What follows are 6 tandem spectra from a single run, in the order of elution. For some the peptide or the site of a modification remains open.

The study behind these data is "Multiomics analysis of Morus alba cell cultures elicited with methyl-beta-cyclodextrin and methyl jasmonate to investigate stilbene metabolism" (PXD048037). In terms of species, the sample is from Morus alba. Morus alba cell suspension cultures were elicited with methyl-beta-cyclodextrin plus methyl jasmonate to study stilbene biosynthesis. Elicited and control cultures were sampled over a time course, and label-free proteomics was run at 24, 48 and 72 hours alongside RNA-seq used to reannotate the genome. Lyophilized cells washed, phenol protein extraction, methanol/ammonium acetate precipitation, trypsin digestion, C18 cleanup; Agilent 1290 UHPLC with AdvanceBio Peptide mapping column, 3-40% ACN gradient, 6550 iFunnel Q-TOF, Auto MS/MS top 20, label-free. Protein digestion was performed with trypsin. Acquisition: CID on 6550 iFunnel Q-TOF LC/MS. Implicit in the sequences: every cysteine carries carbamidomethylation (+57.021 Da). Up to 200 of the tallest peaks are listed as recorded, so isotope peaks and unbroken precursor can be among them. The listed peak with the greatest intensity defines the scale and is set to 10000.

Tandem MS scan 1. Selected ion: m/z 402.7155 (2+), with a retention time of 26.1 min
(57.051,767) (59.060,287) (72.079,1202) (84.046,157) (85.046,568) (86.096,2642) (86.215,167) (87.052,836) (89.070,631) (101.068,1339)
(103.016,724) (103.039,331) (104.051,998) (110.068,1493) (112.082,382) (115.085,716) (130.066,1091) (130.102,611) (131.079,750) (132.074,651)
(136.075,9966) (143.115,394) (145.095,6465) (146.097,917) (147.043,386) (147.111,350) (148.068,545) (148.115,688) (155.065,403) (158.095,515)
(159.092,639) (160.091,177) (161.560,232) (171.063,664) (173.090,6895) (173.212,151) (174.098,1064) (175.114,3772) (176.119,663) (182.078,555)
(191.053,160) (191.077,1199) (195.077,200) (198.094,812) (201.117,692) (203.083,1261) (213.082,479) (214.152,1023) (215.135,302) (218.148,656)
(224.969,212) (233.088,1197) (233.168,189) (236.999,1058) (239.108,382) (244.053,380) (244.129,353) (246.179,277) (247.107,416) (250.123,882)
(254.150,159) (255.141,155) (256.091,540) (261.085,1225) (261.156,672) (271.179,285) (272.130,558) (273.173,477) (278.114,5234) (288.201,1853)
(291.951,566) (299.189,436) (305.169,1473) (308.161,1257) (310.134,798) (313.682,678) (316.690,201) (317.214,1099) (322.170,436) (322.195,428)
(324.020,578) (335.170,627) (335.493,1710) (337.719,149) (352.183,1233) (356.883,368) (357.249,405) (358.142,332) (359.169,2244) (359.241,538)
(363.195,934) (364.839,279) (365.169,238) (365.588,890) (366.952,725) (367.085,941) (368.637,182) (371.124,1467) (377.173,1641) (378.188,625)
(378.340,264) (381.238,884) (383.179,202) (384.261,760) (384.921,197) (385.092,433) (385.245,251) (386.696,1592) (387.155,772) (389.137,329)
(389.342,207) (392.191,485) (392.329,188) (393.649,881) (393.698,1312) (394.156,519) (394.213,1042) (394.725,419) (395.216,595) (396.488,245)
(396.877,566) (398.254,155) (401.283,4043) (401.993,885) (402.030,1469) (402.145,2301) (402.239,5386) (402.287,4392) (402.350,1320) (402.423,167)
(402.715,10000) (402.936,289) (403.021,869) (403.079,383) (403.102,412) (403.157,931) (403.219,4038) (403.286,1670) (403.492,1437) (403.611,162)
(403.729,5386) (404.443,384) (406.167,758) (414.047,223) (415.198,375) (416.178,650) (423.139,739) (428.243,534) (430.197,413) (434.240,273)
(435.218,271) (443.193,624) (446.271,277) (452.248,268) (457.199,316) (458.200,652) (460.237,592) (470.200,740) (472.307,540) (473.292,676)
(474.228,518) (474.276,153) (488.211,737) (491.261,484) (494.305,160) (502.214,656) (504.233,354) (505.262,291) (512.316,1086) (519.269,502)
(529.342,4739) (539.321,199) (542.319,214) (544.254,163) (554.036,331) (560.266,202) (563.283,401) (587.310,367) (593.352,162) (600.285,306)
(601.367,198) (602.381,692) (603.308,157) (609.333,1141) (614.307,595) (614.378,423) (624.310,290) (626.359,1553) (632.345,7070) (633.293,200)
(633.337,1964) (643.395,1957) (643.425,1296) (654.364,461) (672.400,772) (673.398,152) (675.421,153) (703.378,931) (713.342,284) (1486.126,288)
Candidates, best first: {"TAWEAVK": 0.80}
Matched peaks: 72.079 -> V immonium; 145.095 -> a2; 146.097 -> a2 isotope; 147.111 -> y1; 159.092 -> W immonium; 173.090 -> b2; 246.179 -> y2; 308.161 -> y5-NH3++; 317.214 -> y3; 352.183 -> y6++; 359.169 -> b3; 402.715 -> p++; 428.243 -> y4-H2O; 458.200 -> AWEA internal; 470.200 -> b4-H2O; 488.211 -> b4; 632.345 -> y5; 703.378 -> y6

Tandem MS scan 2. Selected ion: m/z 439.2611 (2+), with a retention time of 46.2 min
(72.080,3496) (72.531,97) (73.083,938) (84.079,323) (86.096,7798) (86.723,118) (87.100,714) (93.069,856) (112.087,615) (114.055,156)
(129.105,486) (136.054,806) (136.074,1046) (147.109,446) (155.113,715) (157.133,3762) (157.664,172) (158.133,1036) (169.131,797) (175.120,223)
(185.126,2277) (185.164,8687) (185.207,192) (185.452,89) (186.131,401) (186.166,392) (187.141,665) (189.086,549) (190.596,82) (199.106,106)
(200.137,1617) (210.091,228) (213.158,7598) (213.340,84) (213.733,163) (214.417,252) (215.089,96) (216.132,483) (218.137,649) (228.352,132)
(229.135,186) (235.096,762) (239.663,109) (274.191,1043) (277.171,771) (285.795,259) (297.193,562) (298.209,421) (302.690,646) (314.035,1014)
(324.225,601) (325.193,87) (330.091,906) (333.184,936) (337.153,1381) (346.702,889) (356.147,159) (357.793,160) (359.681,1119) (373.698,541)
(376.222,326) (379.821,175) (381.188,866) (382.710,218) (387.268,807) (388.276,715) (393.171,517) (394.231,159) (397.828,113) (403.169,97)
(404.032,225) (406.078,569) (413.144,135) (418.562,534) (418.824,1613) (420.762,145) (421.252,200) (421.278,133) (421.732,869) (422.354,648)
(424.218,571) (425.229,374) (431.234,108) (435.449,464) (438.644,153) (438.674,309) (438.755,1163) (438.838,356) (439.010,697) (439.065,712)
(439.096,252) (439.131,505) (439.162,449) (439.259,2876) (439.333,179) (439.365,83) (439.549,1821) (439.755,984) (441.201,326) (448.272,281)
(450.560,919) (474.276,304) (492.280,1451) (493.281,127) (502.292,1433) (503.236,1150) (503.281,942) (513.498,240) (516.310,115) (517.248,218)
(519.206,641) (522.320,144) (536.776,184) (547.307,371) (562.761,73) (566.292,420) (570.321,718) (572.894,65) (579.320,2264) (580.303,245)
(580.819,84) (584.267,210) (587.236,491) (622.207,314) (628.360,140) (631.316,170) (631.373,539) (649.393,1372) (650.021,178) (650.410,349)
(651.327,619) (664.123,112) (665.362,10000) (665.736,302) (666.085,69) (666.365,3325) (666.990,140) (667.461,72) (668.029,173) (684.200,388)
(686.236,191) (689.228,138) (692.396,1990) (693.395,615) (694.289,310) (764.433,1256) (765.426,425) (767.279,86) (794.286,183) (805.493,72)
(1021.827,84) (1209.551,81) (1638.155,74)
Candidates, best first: {"LVYDIVR": 0.98}
Mods: none
Precursor error: +0.8 ppm
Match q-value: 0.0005
From protein: alanine--glyoxylate transaminase (L484_020105, W9RBE3)
Residues the ladder does not order: none
Matched peaks: 72.080 -> V immonium; 86.096 -> L/I immonium; 87.100 -> L/I immonium isotope; 112.087 -> R-NH3 immonium; 136.074 -> Y immonium; 175.120 -> y1; 185.164 -> a2; 213.158 -> b2; 274.191 -> y2; 333.184 -> y5++; 376.222 -> b3; 387.268 -> y3; 439.259 -> p++; 502.292 -> y4; 665.362 -> y5; 666.365 -> y5 isotope; 764.433 -> y6

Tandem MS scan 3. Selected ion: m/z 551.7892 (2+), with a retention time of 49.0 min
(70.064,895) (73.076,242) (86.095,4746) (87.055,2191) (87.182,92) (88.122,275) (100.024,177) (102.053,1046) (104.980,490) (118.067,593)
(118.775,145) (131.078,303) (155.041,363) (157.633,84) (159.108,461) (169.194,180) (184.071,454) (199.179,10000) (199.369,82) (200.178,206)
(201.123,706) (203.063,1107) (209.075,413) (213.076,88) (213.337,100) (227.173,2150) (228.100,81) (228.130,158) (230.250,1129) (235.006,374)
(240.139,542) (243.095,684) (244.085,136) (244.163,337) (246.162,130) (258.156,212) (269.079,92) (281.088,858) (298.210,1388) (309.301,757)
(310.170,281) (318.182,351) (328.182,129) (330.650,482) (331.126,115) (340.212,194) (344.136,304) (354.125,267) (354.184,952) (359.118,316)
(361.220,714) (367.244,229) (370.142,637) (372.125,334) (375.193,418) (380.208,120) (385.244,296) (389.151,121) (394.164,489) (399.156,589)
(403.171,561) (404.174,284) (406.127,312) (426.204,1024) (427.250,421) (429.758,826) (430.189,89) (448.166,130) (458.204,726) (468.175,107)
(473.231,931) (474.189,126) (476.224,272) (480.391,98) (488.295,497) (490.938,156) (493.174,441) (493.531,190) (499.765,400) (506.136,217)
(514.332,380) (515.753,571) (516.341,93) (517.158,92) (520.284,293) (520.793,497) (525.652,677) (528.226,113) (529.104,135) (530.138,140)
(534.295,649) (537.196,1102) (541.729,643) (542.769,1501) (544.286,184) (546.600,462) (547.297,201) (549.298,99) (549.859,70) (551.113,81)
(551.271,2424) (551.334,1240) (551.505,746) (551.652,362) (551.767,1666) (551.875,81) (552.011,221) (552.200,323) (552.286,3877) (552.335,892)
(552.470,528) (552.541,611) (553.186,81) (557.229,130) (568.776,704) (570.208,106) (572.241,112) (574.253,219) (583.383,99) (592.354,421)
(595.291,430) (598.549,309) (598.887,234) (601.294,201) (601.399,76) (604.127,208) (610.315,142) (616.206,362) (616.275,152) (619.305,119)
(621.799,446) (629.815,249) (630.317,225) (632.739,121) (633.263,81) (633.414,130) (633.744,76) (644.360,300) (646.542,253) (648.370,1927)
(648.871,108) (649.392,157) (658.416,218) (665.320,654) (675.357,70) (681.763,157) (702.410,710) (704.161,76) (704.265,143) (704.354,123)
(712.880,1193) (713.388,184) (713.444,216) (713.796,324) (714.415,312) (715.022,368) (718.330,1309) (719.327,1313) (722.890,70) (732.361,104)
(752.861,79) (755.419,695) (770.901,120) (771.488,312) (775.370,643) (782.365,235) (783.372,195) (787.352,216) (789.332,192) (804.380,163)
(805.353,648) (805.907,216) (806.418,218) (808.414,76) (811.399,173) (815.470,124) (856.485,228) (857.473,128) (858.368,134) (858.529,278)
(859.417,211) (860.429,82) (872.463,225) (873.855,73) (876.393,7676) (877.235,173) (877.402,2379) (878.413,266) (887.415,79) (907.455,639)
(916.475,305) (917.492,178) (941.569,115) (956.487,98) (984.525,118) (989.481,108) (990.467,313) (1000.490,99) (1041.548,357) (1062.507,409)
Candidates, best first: {"LIASPDMMPK": 0.90}
Mods: none
Precursor error: +6.9 ppm
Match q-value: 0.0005
From protein: Ribosomal protein (L484_007939, W9RKB9)
Residues the ladder does not order: P5-M8, P9-K10
Matched peaks: 70.064 -> P immonium; 86.095 -> L/I immonium; 199.179 -> a2; 227.173 -> b2; 244.163 -> y2; 298.210 -> b3; 385.244 -> b4; 430.189 -> y8-NH3++; 542.769 -> p-H2O++; 718.330 -> y6; 787.352 -> y7-H2O; 805.353 -> y7; 858.368 -> y8-H2O; 876.393 -> y8; 877.402 -> y8 isotope; 878.413 -> y8 2nd isotope; 989.481 -> y9

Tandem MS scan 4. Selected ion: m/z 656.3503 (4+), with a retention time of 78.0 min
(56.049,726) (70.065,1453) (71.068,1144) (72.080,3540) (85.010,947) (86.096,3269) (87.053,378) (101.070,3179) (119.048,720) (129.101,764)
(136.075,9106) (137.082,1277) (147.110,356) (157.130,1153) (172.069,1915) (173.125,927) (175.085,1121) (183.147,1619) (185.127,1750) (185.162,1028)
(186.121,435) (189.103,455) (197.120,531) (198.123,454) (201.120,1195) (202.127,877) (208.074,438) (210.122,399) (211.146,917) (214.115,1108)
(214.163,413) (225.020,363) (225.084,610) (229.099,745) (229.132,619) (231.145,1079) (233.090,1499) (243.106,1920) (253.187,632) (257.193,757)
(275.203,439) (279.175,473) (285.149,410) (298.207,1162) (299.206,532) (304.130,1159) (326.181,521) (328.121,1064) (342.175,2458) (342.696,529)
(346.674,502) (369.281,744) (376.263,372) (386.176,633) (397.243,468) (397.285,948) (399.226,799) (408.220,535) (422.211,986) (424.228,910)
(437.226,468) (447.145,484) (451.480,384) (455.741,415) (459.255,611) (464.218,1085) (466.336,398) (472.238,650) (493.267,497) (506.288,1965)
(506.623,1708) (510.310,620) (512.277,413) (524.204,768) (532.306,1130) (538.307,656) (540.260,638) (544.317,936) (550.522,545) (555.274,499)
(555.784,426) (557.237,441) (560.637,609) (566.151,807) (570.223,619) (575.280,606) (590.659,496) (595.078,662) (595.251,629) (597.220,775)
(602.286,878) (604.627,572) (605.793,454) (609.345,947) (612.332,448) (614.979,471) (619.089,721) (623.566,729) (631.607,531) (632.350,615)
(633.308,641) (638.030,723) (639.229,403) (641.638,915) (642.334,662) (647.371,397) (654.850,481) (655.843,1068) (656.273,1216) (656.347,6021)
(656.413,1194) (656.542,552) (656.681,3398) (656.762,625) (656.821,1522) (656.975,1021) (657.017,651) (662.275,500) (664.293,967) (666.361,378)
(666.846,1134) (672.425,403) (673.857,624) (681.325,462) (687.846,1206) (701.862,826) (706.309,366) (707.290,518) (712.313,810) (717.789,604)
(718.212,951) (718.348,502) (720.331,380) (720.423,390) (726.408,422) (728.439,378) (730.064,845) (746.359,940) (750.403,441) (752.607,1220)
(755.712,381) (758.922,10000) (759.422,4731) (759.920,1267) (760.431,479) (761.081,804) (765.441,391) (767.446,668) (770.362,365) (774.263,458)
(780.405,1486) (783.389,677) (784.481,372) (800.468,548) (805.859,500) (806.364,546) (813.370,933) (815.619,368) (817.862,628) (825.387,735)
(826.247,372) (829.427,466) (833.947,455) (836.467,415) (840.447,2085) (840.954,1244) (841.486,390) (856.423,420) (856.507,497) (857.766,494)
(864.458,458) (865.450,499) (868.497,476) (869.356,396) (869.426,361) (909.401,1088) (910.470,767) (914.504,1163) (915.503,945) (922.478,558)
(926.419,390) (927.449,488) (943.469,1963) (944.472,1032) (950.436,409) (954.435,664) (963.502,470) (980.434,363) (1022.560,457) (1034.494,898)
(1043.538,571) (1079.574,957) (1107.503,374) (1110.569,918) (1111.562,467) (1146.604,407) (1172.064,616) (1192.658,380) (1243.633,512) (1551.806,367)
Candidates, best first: {"VNQPVAGNYYPLNLGIYIQDDKK": 0.90}
Mods: none
Precursor error: +8.8 ppm
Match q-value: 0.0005
From protein: Lysosomal alpha-mannosidase (L484_008686, W9R0K3)
Residues the ladder does not order: V1-N2, P4-V5, P11-N13, I16-I18, Q19-D21
Matched peaks: 70.065 -> P immonium; 72.080 -> V immonium; 86.096 -> L/I immonium; 101.070 -> Q immonium; 129.101 -> y1-H2O; 136.075 -> Y immonium; 147.110 -> y1; 186.121 -> a2; 214.115 -> b2; 275.203 -> y2; 342.175 -> b3; 422.211 -> b4-NH3; 506.288 -> y13+++; 506.623 -> y13+++ isotope; 538.307 -> b5; 560.637 -> y14+++; 609.345 -> b6; 633.308 -> y5; 656.347 -> p++++; 666.361 -> b7; 750.403 -> y13-NH3++; 758.922 -> y13++; 759.422 -> y13++ isotope; 759.920 -> y13++ 2nd isotope; 761.081 -> y20+++; 780.405 -> b8; 840.447 -> y14++; 840.954 -> y14++ isotope; 943.469 -> b9; 944.472 -> b9 isotope; 1022.560 -> y8; 1079.574 -> y9; 1192.658 -> y10

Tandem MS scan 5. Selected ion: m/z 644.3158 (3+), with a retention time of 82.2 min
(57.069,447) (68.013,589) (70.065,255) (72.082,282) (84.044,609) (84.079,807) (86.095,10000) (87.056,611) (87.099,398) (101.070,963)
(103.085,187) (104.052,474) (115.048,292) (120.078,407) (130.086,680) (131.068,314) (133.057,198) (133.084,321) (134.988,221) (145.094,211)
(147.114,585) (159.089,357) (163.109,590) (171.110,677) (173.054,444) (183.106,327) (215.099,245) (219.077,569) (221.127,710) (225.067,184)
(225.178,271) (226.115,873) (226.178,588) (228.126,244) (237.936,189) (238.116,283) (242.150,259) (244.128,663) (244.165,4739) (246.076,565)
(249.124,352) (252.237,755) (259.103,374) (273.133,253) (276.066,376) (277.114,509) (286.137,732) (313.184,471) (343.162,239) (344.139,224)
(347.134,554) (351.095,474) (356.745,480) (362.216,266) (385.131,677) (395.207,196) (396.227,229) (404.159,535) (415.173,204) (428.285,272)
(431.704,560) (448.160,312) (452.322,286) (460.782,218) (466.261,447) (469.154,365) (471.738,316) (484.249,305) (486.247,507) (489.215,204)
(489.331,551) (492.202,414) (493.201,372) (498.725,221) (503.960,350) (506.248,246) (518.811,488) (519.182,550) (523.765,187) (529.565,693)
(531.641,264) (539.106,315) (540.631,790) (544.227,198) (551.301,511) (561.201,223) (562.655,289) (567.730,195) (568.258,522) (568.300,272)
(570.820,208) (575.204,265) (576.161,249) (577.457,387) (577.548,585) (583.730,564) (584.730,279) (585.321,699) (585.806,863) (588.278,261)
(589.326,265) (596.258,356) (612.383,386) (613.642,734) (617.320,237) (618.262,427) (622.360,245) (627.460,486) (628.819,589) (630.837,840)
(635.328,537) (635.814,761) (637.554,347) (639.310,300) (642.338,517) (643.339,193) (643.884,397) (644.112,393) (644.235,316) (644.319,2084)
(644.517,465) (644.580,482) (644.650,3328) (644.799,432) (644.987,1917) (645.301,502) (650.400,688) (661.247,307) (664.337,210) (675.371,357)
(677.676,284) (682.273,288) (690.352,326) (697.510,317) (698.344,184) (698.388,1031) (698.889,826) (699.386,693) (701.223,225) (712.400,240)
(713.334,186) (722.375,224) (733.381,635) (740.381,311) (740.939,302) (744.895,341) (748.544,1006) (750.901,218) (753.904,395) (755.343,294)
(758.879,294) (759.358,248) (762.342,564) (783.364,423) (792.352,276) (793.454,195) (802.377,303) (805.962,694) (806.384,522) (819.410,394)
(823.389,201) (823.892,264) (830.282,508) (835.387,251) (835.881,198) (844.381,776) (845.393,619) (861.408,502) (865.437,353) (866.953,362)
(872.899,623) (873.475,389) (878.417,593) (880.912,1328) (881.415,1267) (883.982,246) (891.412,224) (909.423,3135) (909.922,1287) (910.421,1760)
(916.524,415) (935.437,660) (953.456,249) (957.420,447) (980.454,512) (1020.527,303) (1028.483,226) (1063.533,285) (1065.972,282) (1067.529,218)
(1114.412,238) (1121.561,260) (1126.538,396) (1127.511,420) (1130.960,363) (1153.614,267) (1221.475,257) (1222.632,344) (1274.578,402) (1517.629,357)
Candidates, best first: {"IGDEFFTFIVDCKDPK": 0.99}
Mods: only the fixed ones
Precursor error: +3.8 ppm
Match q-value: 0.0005
Residues the ladder does not order: D11-D14
Matched peaks: 70.065 -> P immonium; 72.082 -> V immonium; 84.044 -> E-H2O immonium; 84.079 -> K-NH3 immonium; 86.095 -> L/I immonium; 87.099 -> L/I immonium isotope; 120.078 -> F immonium; 130.086 -> y1-NH3; 147.114 -> y1; 171.110 -> b2; 244.165 -> y2; 286.137 -> b3; 404.159 -> DCK internal; 415.173 -> b4; 519.182 -> DCKD internal; 758.879 -> y12++; 762.342 -> y6; 792.352 -> b7-H2O; 823.389 -> y13++; 823.892 -> y13++ isotope; 835.387 -> b14-H2O++; 844.381 -> b14++; 861.408 -> y7; 880.912 -> y14++; 881.415 -> y14++ isotope; 909.423 -> y15++; 909.922 -> y15++ isotope; 910.421 -> y15++ 2nd isotope; 957.420 -> b8; 1121.561 -> y9; 1222.632 -> y10

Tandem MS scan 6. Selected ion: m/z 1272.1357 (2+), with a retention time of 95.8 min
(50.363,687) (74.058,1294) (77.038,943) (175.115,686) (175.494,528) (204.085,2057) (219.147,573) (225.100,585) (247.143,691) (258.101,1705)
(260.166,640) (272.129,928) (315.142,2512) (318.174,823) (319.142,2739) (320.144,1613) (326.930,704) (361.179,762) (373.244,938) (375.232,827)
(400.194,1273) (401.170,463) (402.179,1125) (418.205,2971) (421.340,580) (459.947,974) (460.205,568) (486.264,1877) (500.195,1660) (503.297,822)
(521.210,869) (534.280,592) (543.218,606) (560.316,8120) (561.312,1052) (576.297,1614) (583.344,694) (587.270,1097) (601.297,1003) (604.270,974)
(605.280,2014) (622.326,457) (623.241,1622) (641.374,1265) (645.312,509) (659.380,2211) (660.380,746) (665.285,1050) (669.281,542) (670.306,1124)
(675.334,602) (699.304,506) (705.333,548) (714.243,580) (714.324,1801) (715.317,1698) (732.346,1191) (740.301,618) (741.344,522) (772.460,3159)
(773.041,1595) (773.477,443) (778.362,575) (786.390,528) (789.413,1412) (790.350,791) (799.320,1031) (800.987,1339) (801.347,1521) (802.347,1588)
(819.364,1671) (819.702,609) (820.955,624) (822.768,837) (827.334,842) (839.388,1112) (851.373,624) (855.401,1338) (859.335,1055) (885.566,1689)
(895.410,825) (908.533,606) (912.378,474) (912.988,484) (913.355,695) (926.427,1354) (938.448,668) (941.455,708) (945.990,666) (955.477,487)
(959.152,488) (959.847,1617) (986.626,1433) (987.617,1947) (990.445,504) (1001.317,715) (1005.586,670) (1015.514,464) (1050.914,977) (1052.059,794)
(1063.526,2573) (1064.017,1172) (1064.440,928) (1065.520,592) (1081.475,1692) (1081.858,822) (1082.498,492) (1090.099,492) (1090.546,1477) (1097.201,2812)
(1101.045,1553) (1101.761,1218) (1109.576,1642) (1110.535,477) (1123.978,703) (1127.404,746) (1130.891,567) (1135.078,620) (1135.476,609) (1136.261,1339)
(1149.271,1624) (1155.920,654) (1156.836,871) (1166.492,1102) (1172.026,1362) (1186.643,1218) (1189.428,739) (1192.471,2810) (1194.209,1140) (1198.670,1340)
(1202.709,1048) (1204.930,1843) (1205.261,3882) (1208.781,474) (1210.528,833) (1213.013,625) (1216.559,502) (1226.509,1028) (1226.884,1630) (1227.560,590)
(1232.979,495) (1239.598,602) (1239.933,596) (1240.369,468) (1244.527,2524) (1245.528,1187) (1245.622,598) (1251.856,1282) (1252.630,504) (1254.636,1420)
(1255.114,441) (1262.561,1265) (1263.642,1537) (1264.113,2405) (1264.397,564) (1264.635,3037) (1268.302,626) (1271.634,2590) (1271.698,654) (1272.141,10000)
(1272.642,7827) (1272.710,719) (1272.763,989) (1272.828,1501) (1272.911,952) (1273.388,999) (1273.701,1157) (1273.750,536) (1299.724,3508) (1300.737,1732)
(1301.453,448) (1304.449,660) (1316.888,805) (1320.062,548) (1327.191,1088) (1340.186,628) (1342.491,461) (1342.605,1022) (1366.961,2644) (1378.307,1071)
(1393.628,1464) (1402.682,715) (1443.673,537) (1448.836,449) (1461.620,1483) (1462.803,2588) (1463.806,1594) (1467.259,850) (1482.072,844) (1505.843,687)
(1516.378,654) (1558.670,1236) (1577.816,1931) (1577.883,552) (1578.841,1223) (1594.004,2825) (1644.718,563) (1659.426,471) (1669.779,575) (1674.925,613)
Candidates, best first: {"GNFVWQSFDYPTDTILVGQSLR": 0.99}
Mods: none
Precursor error: +3.0 ppm
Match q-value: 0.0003
Residues the ladder does not order: G1-F3, W5-Q6, P11-T14, S20-L21
Matched peaks: 175.115 -> y1; 319.142 -> b3; 375.232 -> y3; 400.194 -> b4-H2O; 402.179 -> WQS internal; 418.205 -> b4; 486.264 -> y4-NH3; 503.297 -> y4; 560.316 -> y5; 587.270 -> b5-NH3; 641.374 -> y6-H2O; 659.380 -> y6; 660.380 -> y6 isotope; 714.324 -> b6-H2O; 715.317 -> b6-NH3; 732.346 -> b6; 772.460 -> y7; 789.413 -> y14++; 802.347 -> b7-NH3; 819.364 -> b7; 885.566 -> y8; 1063.526 -> y18++; 1064.440 -> b9-NH3; 1081.475 -> b9; 1226.509 -> b10-H2O; 1244.527 -> b10; 1245.528 -> b10 isotope; 1263.642 -> p-NH3++; 1299.724 -> y12; 1300.737 -> y12 isotope; 1462.803 -> y13; 1463.806 -> y13 isotope; 1577.816 -> y14